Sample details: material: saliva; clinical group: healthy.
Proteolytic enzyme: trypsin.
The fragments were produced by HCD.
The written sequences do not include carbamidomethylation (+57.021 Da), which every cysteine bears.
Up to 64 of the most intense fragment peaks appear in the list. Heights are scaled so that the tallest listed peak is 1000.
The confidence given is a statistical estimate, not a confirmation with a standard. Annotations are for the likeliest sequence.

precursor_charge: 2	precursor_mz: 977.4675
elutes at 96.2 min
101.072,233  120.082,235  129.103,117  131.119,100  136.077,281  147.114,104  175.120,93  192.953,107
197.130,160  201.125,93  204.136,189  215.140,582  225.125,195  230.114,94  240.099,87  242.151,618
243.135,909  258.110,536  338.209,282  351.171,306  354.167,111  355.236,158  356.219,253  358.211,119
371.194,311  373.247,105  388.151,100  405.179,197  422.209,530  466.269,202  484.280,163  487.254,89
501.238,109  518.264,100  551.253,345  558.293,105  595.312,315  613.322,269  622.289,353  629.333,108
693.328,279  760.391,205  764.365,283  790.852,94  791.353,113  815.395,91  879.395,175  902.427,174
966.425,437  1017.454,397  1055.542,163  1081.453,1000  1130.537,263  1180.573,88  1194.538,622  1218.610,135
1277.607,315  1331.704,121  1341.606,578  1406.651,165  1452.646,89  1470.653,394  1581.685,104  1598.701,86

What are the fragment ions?
147.114 y1 +K
204.136 y2 +G
351.171 y3 +M(+15.99)
422.209 y4 +A
551.253 y5 +E
622.289 y6 +A
693.328 y7 +A
764.365 y8 +A
879.395 y9 +D
966.425 y10 +S
1081.453 y11 +D
1194.538 y12 +I
1341.606 y13 +F
1470.653 y14 +E
1598.701 y15 +Q
243.135 b2 +EL
356.219 b3 +L
484.280 b4 +Q
613.322 b5 +E
760.391 b6 +F
129.103 y1-H2O
358.211 y4-CH4SO
405.179 y4-NH3
487.254 y5-CH4SO
558.293 y6-CH4SO
629.333 y7-CH4SO
815.395 y9-CH4SO
902.427 y10-CH4SO
1017.454 y11-CH4SO
1130.537 y12-CH4SO
1277.607 y13-CH4SO
1406.651 y14-CH4SO
1452.646 y14-H2O
1581.685 y15-NH3
790.852 y15-H2O(2+)
225.125 b2-H2O
338.209 b3-H2O
466.269 b4-H2O
595.312 b5-H2O
215.140 a2
230.114 internal-QE-CO
240.099 internal-QE-H2O
242.151 internal-LQ
258.110 internal-QE
355.236 internal-LLQ
371.194 internal-LQE
518.264 internal-LQEF
101.072 imm Q
120.082 imm F
791.353 y15-H2O(2+)+i

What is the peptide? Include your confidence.
ELLQEFIDSDAAAEAM(+15.99)GK [0.99]